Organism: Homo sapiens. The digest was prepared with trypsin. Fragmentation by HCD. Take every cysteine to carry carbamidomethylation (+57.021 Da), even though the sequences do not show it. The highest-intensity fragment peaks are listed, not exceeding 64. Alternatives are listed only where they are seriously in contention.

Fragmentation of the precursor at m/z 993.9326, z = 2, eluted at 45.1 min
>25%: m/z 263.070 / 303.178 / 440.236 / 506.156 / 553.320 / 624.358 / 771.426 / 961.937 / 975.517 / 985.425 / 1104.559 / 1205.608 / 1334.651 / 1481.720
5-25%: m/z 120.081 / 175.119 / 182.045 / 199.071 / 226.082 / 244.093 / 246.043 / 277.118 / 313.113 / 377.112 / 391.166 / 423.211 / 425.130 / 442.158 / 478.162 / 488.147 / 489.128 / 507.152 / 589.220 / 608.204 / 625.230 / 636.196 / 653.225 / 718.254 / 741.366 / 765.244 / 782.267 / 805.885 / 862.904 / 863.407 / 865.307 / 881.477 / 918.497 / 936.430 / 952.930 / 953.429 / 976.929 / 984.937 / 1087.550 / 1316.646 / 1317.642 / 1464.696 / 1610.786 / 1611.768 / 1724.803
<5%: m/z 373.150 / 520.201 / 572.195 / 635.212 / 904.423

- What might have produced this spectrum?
  1. DM(ox)NEFETEGFFALHQR (0.99)

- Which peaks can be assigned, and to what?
  120.081 immonium F
175.119 y(1)+
199.071 b(2)-CH4SO+
226.082 NE-H2O internal
244.093 NE internal
263.070 b(2)+
277.118 EF internal
303.178 y(2)+
313.113 b(3)-CH4SO+
377.112 b(3)+
423.211 y(3)-NH3+
440.236 y(3)+
442.158 b(4)-CH4SO+
478.162 a(4)+
488.147 b(4)-H2O+
489.128 b(4)-NH3+
506.156 b(4)+
520.201 NEFE internal
553.320 y(4)+
624.358 y(5)+
625.230 a(5)+
635.212 b(5)-H2O+
636.196 b(5)-NH3+
653.225 b(5)+
741.366 y(12)++
765.244 b(6)-NH3+
771.426 y(6)+
782.267 b(6)+
805.885 y(13)++
862.904 y(14)++
863.407 y(14)++ M+1
865.307 b(7)-H2O+
904.423 y(15)-CH4SO++
918.497 y(7)+
936.430 y(15)++
961.937 parent-CH4SO++
975.517 y(8)+
984.937 parent-H2O++
985.425 parent-NH3++
1104.559 y(9)+
1205.608 y(10)+
1316.646 y(11)-H2O+
1317.642 y(11)-H2O+ M+1
1334.651 y(11)+
1464.696 y(12)-NH3+
1481.720 y(12)+
1724.803 y(14)+

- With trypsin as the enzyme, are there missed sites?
  Count: 0.